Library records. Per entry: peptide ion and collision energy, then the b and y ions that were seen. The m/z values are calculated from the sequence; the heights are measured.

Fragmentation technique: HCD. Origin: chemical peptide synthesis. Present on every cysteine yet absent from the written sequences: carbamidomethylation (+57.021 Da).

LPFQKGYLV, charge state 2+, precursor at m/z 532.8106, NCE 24
118.086 , 6 = y1+
211.144 , 8 = b2+
231.170 , 7 = y2+
358.213 , 2 = b3+
394.234 , 1 = y3+
417.729 , 7 = b7++
427.742 , 6 = y7++
451.255 , 1 = y4+
474.271 , 24 = b8++
476.269 , 100 = y8++
486.271 , 2 = b4+
579.350 , 3 = y5+
614.366 , 2 = b5+
671.388 , 1 = b6+
707.409 , 5 = y6+
834.451 , 10 = b7+
854.477 , 20 = y7+
947.535 , 8 = b8+
951.530 , 10 = y8+

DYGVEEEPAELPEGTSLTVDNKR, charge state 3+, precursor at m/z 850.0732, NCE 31
175.119 , 11 = y1+
279.098 , 47 = b2+
303.214 , 3 = y2+
336.119 , 100 = b3+
417.257 , 15 = y3+
435.187 , 17 = b4+
532.284 , 9 = y4+
545.796 , 3 = y10++
564.230 , 7 = b5+
631.352 , 8 = y5+
658.844 , 40 = y12++
693.273 , 7 = b6+
715.386 , 17 = y13++
732.400 , 17 = y6+
779.907 , 6 = y14++
815.426 , 5 = y15++
822.315 , 5 = b7+
845.484 , 6 = y7+
863.952 , 89 = y16++
928.473 , 10 = y17++
932.516 , 12 = y8+
992.995 , 8 = y18++
1033.564 , 6 = y9+
1057.516 , 19 = y19++
1090.585 , 17 = y10+
1135.561 , 8 = y21++
1219.628 , 5 = y11+
1316.680 , 98 = y12+
1429.765 , 11 = y13+
1558.807 , 3 = y14+
1726.897 , 2 = y16+

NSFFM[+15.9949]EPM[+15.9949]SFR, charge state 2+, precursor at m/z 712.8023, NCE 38
175.119 , 33 = y1+
202.082 , 61 = b2+
322.187 , 20 = y2+
327.157 , 9 = y5++
349.151 , 78 = b3+
409.219 , 27 = y3+
496.219 , 4 = b4+
538.731 , 3 = y8++
556.255 , 5 = y4+
653.308 , 100 = y5+
782.350 , 37 = y6+
929.386 , 23 = y7+
1076.454 , 10 = y8+
1223.522 , 1 = y9+

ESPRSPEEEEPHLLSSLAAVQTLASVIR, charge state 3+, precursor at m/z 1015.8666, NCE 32
175.119 , 10 = y1+
217.082 , 1 = b2+
288.203 , 3 = y2+
314.135 , 1 = b3+
387.271 , 2 = y3+
470.236 , 3 = b4+
474.303 , 6 = y4+
521.228 , 2 = b9++
545.341 , 10 = y5+
557.268 , 4 = b5+
585.749 , 6 = b10++
634.276 , 5 = b11++
658.425 , 7 = y6+
702.805 , 100 = b12++
759.347 , 53 = b13++
759.472 , 11 = y7+
783.363 , 5 = b7+
815.889 , 38 = b14++
859.405 , 16 = b15++
887.531 , 29 = y8+
890.028 , 1 = y17++
902.921 , 10 = b16++
912.406 , 7 = b8+
938.554 , 8 = y18++
959.463 , 9 = b17++
986.599 , 24 = y9+
994.982 , 21 = b18++
1030.500 , 15 = b19++
1041.448 , 10 = b9+
1057.636 , 36 = y10+
1080.034 , 7 = b20++
1128.674 , 43 = y11+
1144.064 , 4 = b21++
1170.491 , 44 = b10+
1194.588 , 2 = b22++
1241.758 , 14 = y12+
1267.544 , 4 = b11+
1286.648 , 1 = b24++
1328.790 , 17 = y13+
1404.603 , 3 = b12+
1415.822 , 36 = y14+
1528.906 , 26 = y15+
1641.990 , 8 = y16+
1779.049 , 2 = y17+

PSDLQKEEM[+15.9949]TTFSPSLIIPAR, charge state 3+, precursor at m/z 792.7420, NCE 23
175.119 , 3 = y1+
185.092 , 7 = b2+
300.119 , 7 = b3+
343.209 , 27 = y3+
413.203 , 9 = b4+
433.777 , 47 = y8++
456.293 , 20 = y4+
477.293 , 15 = y9++
537.742 , 5 = b9++
541.262 , 21 = b5+
550.827 , 2 = y10++
569.377 , 24 = y5+
588.266 , 5 = b10++
638.790 , 15 = b11++
669.357 , 5 = b6+
682.461 , 11 = y6+
712.324 , 13 = b12++
755.840 , 30 = b13++
769.493 , 13 = y7+
798.399 , 3 = b7+
804.367 , 3 = b14++
847.883 , 5 = b15++
866.546 , 100 = y8+
904.425 , 5 = b16++
918.482 , 5 = y16++
927.442 , 3 = b8+
953.578 , 46 = y9+
960.967 , 7 = b17++
982.512 , 3 = y17++
1017.509 , 6 = b18++
1039.054 , 3 = y18++
1074.477 , 4 = b9+
1096.567 , 6 = y19++
1100.646 , 30 = y10+
1140.083 , 6 = y20++
1175.525 , 3 = b10+
1201.694 , 5 = y11+
1276.573 , 4 = b11+
1302.742 , 4 = y12+
1423.641 , 6 = b12+
1510.673 , 10 = b13+

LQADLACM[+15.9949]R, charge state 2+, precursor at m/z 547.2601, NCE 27
175.119 , 11 = y1+
242.150 , 50 = b2+
313.187 , 13 = b3+
426.689 , 4 = y7++
490.718 , 4 = y8++
553.222 , 22 = y4+
666.306 , 19 = y5+
781.333 , 33 = y6+
852.370 , 100 = y7+

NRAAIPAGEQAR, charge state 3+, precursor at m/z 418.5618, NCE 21
175.119 , 1 = y1+
207.116 , 1 = b4++
246.156 , 1 = y2+
252.132 , 1 = y4++
263.658 , 1 = b5++
271.151 , 1 = b2+
280.643 , 2 = y5++
312.185 , 14 = b6++
342.188 , 1 = b3+
347.703 , 3 = b7++
364.688 , 100 = y7++
374.215 , 5 = y3+
376.214 , 1 = b8++
413.226 , 26 = b4+
421.230 , 1 = y8++
440.735 , 1 = b9++
503.257 , 4 = y4+
526.310 , 80 = b5+
560.279 , 34 = y5+
631.316 , 20 = y6+
694.399 , 2 = b7+
728.369 , 24 = y7+
751.421 , 1 = b8+

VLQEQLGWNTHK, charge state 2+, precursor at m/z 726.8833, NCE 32
147.113 , 10 = y1+
213.160 , 34 = b2+
284.172 , 26 = y2+
341.218 , 28 = b3+
385.219 , 15 = y3+
428.227 , 3 = y7++
470.261 , 14 = b4+
499.262 , 34 = y4+
556.778 , 3 = y9++
598.320 , 9 = b5+
620.807 , 15 = y10++
677.349 , 17 = y11++
685.342 , 20 = y5+
711.404 , 4 = b6+
742.363 , 100 = y6+
855.447 , 57 = y7+
983.506 , 22 = y8+
1112.548 , 58 = y9+
1240.607 , 25 = y10+
1306.654 , 1 = b11+
1353.691 , 2 = y11+

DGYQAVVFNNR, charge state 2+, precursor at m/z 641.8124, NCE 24
175.119 , 5 = y1+
336.119 , 16 = b3+
403.205 , 15 = y3+
464.178 , 16 = b4+
535.215 , 32 = b5+
550.273 , 74 = y4+
555.788 , 6 = y9++
634.283 , 22 = b6+
649.342 , 100 = y5+
733.352 , 14 = b7+
748.410 , 81 = y6+
819.447 , 83 = y7+
880.420 , 4 = b8+
947.506 , 21 = y8+

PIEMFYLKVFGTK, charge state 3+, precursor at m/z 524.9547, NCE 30
147.113 , 27 = y1+
211.144 , 29 = b2+
305.182 , 13 = y3+
340.187 , 16 = b3+
396.753 , 5 = y7++
452.250 , 28 = y4+
471.227 , 15 = b4+
478.284 , 10 = y8++
551.319 , 41 = y5+
551.818 , 31 = y9++
617.339 , 35 = y10++
618.296 , 21 = b5+
679.414 , 51 = y6+
681.860 , 100 = y11++
738.402 , 61 = y12++
781.359 , 27 = b6+
792.498 , 33 = y7+
894.443 , 6 = b7+
955.561 , 31 = y8+
1102.630 , 24 = y9+
1233.670 , 11 = y10+

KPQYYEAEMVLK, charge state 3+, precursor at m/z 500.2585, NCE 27
147.113 , 20 = y1+
226.155 , 15 = b2+
245.657 , 3 = y4++
259.142 , 1 = b4++
260.197 , 31 = y2+
310.178 , 1 = y5++
340.674 , 2 = b5++
345.696 , 9 = y6++
354.214 , 14 = b3+
359.265 , 21 = y3+
405.195 , 7 = b6++
440.714 , 3 = b7++
490.306 , 51 = y4+
491.749 , 4 = y8++
505.235 , 2 = b8++
517.277 , 100 = b4+
619.348 , 58 = y5+
680.340 , 72 = b5+
690.385 , 98 = y6+
809.383 , 55 = b6+
819.428 , 36 = y7+
880.420 , 19 = b7+
982.491 , 3 = y8+
1009.463 , 10 = b8+
1140.503 , 4 = b9+

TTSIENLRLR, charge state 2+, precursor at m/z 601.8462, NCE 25
175.119 , 100 = y1+
203.103 , 50 = b2+
288.203 , 23 = y2+
290.135 , 11 = b3+
336.219 , 88 = y5++
400.741 , 8 = y6++
403.219 , 9 = b4+
444.304 , 7 = y3+
457.283 , 13 = y7++
500.799 , 49 = y8++
532.261 , 9 = b5+
551.322 , 38 = y9++
557.388 , 7 = y4+
671.431 , 26 = y5+
800.474 , 11 = y6+
915.489 , 26 = b8+
1000.590 , 27 = y8+
1028.573 , 51 = b9+